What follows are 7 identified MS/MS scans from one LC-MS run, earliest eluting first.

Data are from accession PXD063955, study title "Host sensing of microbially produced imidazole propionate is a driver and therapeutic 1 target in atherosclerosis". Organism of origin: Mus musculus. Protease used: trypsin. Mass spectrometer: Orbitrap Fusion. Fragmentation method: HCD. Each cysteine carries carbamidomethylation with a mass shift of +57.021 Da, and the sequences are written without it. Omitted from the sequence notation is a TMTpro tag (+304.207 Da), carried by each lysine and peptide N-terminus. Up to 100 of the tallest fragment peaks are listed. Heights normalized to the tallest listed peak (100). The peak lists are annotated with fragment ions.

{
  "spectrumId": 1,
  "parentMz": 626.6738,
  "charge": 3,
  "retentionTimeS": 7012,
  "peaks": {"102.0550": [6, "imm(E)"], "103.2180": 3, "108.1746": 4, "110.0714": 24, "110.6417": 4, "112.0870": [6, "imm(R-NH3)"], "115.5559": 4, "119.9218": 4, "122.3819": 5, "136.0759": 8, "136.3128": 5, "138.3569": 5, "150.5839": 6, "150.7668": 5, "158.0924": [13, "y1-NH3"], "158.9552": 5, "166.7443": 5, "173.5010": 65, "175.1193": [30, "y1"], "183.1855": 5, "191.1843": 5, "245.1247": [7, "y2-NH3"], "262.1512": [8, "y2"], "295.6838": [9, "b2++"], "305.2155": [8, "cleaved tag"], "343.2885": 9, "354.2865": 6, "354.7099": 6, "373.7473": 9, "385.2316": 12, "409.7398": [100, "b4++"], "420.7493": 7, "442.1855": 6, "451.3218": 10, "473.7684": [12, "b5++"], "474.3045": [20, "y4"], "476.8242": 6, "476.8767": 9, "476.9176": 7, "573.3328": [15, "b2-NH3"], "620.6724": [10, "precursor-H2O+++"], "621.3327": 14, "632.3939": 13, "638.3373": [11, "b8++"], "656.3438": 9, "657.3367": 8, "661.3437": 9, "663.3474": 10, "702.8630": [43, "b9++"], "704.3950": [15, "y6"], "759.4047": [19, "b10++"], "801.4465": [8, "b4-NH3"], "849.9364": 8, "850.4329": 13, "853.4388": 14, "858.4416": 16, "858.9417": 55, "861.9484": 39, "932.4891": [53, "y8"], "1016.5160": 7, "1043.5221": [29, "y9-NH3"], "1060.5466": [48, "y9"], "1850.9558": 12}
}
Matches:
#1 ERLDQPMTEIVSR: 0.99
Mods: only the fixed ones | Share of listed intensity explained: 49% | Bonds covered: 9 of 12 | Neutral mass: 1877.000 Da

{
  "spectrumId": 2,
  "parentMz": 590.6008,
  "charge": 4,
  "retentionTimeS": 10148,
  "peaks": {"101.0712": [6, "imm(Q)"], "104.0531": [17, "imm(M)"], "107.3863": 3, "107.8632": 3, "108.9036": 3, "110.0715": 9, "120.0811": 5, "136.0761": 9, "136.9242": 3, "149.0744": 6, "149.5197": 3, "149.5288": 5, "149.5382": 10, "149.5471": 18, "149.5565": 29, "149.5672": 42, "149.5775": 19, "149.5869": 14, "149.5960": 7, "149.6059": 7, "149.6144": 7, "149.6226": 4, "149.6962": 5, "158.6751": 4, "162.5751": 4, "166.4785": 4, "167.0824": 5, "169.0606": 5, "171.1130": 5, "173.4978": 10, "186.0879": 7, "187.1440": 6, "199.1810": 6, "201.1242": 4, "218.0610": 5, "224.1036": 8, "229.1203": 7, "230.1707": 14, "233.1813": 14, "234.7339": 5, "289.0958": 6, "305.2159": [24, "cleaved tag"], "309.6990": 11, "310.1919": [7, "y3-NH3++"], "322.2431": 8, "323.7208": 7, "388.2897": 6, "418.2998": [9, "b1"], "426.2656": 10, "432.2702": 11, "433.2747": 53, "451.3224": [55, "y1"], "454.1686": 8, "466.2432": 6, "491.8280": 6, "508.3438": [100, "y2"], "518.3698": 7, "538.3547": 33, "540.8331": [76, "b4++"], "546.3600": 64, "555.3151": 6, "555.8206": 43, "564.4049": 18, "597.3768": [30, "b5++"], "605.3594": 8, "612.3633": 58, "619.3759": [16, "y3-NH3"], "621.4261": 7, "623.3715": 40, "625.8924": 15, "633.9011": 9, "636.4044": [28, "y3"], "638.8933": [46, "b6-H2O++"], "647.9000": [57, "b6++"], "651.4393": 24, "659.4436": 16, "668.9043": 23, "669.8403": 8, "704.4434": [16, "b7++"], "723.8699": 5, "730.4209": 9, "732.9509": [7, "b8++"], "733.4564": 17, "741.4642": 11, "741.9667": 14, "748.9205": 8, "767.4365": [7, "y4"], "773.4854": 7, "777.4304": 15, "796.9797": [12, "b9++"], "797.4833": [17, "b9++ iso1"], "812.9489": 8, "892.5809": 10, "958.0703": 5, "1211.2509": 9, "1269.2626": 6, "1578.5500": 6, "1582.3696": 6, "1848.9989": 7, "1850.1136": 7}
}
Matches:
#1 LDKDLTIGQMQGK: 0.99
Mods: only the fixed ones | Share of listed intensity explained: 35% | Bonds covered: 10 of 12 | Neutral mass: 2358.374 Da

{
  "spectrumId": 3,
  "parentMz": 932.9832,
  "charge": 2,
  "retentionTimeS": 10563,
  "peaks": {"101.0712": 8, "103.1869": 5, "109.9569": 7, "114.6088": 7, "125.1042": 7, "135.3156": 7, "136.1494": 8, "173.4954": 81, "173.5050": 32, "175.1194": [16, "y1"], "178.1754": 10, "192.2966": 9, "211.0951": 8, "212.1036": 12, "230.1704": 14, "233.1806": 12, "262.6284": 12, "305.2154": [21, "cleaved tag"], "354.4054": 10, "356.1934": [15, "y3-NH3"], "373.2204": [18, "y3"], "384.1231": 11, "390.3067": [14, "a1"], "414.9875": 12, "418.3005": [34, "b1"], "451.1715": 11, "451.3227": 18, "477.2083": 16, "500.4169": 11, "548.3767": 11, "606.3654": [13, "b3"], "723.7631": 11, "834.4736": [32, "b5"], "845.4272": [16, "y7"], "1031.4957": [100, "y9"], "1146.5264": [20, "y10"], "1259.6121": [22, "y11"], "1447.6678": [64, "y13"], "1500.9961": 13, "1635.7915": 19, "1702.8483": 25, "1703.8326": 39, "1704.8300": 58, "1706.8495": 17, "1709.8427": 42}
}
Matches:
#1 IGMIDGECVVNPTR: 0.99
Mods: only the fixed ones | Share of listed intensity explained: 41% | Bonds covered: 7 of 13 | Neutral mass: 1863.952 Da

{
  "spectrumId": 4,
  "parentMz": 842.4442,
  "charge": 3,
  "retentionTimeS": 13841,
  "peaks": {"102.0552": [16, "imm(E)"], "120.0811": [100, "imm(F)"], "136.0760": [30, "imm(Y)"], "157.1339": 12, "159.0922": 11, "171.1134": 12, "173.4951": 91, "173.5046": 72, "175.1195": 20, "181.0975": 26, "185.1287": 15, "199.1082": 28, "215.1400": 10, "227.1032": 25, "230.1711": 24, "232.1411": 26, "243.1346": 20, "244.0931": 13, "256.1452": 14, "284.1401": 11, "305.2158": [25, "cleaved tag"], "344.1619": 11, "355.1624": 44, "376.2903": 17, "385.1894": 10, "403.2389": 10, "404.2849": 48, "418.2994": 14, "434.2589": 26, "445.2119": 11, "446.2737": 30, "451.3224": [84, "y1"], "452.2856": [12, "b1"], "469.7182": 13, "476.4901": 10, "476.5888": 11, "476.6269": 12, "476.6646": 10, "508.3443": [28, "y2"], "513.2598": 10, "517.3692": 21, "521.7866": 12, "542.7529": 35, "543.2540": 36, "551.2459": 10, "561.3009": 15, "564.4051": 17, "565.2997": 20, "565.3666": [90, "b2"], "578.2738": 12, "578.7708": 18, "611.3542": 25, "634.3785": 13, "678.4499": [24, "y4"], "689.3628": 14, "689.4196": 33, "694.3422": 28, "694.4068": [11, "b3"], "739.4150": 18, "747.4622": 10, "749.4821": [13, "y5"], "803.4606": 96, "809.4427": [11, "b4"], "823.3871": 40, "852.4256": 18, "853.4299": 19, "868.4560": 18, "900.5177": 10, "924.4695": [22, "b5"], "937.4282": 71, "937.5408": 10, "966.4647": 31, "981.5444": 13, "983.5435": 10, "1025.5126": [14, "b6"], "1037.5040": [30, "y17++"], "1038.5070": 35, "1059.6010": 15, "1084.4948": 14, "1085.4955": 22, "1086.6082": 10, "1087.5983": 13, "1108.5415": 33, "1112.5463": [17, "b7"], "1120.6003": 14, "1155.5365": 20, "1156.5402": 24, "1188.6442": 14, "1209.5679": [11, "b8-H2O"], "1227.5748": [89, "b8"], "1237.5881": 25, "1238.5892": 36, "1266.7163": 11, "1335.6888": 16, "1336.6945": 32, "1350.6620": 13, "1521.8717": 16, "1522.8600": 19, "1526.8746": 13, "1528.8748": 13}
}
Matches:
#1 FLEDDTSDPTYTSALGGK: 0.90
Mods: only the fixed ones | Share of listed intensity explained: 26% | Bonds covered: 12 of 17 | Neutral mass: 2524.311 Da
Likely also present: VIGDNPWTPEQLEQCK (3+, m/z 841.44): b2 517.3692, y2 611.3542, b4 689.4196, y3 739.4150, b5 803.4606, y4 868.4560, b6 900.5177, y5 981.5444, y8 1335.6888

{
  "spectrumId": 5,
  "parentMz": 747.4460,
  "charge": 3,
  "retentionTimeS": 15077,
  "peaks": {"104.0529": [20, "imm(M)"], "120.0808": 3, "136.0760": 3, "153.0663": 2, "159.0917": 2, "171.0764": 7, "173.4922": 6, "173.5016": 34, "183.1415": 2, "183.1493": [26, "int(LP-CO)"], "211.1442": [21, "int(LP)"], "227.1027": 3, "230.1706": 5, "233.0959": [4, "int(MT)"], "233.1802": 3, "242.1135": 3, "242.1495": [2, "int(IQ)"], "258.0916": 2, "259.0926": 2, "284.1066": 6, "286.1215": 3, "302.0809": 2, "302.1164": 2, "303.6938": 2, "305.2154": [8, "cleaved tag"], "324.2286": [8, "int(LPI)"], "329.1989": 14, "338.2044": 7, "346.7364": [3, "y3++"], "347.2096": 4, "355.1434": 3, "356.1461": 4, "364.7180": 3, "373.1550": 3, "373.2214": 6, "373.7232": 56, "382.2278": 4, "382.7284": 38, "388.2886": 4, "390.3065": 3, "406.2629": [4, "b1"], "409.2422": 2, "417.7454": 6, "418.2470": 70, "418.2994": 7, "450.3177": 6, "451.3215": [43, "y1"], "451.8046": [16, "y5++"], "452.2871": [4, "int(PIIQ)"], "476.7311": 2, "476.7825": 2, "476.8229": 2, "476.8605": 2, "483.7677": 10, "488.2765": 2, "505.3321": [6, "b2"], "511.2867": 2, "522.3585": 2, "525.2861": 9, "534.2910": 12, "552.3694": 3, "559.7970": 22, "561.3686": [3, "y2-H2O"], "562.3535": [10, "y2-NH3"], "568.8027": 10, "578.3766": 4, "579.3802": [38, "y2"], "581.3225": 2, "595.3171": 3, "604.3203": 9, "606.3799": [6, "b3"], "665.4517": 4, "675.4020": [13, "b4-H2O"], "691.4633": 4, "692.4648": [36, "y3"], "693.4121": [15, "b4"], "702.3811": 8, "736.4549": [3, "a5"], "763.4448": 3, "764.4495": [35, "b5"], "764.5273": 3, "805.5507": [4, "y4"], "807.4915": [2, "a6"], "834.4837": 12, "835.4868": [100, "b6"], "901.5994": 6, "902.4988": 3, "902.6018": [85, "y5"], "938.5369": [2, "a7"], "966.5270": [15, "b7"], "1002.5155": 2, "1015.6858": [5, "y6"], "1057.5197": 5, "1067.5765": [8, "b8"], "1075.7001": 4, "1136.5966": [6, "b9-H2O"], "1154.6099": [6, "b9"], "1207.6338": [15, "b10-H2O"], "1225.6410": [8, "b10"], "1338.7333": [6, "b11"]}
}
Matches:
#1 TVTSAAMTSALPIIQK: 0.99
Mods: only the fixed ones | Share of listed intensity explained: 55% | Bonds covered: 15 of 15 | Neutral mass: 2239.316 Da

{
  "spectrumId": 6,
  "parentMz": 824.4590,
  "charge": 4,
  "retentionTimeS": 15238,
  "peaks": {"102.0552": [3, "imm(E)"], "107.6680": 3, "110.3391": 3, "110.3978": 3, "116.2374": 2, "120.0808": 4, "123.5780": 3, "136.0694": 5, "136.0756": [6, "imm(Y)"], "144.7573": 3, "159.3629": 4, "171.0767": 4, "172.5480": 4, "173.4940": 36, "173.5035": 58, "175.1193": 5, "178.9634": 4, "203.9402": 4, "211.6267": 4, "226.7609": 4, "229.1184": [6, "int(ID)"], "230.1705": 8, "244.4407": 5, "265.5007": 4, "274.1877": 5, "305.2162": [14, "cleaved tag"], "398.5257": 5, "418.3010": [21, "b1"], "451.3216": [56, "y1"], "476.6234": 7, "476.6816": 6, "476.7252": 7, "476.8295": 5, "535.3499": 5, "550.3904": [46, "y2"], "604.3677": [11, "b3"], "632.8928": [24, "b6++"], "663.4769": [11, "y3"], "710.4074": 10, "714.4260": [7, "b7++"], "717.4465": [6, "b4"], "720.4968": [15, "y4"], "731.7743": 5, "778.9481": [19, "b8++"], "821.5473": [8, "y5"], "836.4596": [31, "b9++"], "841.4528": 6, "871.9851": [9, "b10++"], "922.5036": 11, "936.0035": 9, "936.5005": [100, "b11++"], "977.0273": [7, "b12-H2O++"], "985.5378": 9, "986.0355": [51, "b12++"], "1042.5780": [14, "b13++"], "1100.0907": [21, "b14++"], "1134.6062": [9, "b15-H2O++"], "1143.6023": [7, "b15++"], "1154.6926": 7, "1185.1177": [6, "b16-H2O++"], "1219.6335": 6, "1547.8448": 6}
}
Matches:
#1 LEGIDKYEDAEVLDSTSTGIVK: 0.99
Mods: only the fixed ones | Share of listed intensity explained: 65% | Bonds covered: 18 of 21 | Neutral mass: 3293.807 Da

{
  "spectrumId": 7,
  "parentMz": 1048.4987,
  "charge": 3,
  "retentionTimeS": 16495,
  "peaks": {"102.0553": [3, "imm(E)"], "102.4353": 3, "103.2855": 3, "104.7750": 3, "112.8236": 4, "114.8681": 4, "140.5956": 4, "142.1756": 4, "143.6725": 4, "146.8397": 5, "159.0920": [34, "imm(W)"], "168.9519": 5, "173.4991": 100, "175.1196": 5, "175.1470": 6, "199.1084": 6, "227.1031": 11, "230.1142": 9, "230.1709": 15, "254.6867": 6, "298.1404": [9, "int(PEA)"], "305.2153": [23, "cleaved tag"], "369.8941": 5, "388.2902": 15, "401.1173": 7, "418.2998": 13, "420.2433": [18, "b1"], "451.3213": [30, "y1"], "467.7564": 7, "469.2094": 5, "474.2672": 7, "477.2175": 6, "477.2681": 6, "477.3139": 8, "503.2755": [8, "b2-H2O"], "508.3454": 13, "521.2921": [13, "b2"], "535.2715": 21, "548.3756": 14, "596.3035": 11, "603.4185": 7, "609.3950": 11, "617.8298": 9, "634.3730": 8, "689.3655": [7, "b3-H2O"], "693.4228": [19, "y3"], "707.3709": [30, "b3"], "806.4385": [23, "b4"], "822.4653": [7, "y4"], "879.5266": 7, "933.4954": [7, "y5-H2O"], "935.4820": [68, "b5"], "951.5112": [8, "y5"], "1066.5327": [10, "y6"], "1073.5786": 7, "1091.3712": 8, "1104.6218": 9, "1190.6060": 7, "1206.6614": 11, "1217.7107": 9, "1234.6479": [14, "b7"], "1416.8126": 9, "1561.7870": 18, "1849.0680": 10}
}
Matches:
#1 DTWVELWPEAEECQDEENQK: 0.99
Mods: only the fixed ones | Share of listed intensity explained: 42% | Bonds covered: 11 of 19 | Neutral mass: 3142.474 Da